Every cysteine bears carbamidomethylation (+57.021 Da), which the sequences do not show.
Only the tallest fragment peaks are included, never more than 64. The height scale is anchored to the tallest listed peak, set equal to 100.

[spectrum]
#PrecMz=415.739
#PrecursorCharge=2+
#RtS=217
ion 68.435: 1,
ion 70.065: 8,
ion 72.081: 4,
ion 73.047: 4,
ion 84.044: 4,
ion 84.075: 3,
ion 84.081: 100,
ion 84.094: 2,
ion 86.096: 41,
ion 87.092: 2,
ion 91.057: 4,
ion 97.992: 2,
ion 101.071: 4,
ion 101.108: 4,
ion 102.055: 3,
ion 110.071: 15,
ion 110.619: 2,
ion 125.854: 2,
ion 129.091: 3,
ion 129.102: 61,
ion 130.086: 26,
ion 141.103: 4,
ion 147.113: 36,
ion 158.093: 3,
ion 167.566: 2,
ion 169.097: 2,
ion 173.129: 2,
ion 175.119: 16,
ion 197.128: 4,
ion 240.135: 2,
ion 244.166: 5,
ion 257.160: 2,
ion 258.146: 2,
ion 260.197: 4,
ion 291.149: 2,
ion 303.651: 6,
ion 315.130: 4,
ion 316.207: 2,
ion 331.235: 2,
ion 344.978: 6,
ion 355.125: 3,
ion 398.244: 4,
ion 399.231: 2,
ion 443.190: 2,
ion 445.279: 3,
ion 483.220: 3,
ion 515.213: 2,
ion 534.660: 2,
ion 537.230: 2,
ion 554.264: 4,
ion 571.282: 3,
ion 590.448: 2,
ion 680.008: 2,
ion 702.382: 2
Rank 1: KQENALK (0.99)
Molecular formula: C35H63N11O12 | Matched intensity: 71% | Backbone bonds with an ion: 6 of 6 | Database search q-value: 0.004 | Source protein: Large ribosomal subunit protein mL52 (MRPL52, Q86TS9) | Species: Homo sapiens | Observed mass: 829.463 Da
Marked peaks: 147.11 is y1, 260.20 is y2, 331.24 is y3, 445.28 is y4, 702.38 is y6, 257.16 is b2, 571.28 is b5, 129.10 is y1-18, 130.09 is y1-17, 240.14 is b2-17, 483.22 is b4-17, 554.26 is b5-17, 101.11 is a1, 315.13 is internal-ENA, 443.19 is internal-QENA, 84.04 is imm E-18, 84.08 is imm K-17, 86.10 is imm L/I, 101.07 is imm Q, 102.06 is imm E

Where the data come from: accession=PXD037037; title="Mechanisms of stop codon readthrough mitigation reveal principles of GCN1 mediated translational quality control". The study covers Caenorhabditis elegans and Homo sapiens. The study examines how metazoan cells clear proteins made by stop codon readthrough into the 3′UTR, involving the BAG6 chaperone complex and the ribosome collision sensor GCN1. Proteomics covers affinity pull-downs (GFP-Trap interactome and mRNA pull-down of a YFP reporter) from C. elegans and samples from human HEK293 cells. The proteins were cleaved with trypsin. MS2 spectra: HCD, acquired on Q Exactive HF.